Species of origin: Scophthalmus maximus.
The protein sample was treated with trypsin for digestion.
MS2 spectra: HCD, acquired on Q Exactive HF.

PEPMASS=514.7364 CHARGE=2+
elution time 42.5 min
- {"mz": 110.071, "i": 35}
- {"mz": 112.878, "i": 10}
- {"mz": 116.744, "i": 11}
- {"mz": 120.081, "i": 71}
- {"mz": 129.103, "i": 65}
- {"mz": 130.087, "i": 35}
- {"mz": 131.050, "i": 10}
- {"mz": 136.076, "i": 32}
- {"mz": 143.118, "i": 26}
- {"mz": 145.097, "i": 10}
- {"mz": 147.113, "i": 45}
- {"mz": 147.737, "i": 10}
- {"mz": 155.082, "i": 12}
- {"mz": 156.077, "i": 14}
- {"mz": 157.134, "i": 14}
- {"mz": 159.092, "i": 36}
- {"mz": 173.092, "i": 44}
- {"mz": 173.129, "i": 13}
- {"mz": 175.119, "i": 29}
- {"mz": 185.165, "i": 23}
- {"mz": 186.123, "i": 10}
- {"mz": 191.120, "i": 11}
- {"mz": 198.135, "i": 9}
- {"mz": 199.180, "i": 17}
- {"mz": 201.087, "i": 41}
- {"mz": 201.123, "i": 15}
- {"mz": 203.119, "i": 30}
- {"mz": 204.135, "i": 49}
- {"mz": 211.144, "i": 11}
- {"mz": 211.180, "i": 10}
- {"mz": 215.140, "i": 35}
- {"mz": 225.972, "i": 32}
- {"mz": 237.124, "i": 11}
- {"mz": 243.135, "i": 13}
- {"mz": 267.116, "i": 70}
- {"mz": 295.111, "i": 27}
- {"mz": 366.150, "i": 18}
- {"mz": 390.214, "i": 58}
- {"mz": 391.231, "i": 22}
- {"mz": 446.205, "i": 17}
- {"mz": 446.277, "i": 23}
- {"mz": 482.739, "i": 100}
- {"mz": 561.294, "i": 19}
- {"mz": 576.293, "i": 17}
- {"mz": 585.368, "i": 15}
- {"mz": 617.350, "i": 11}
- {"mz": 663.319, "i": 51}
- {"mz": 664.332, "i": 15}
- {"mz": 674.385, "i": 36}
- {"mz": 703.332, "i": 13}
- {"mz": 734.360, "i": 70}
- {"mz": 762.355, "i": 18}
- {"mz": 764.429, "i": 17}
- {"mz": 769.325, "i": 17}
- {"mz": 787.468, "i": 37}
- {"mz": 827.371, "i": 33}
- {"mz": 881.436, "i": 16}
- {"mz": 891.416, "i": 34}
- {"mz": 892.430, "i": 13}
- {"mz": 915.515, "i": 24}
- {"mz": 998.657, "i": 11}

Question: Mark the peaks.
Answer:
- Imm-F, 120.081
- y1-H2O, 129.103
- y1-NH3, 130.087
- y1, 147.113
- Imm-W, 159.092
- y2-H2O, 186.123
- y2, 204.135
- a2, 267.116
- b2, 295.111
- b3, 366.150
- y3, 390.214
- precursor-CH4SO 2+, 482.739
- y4, 576.293
- y5, 663.319
- y6, 734.360
- y7, 881.436

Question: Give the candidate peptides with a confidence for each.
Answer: M[+15.9949]FASWWGK
Est. probability: 99%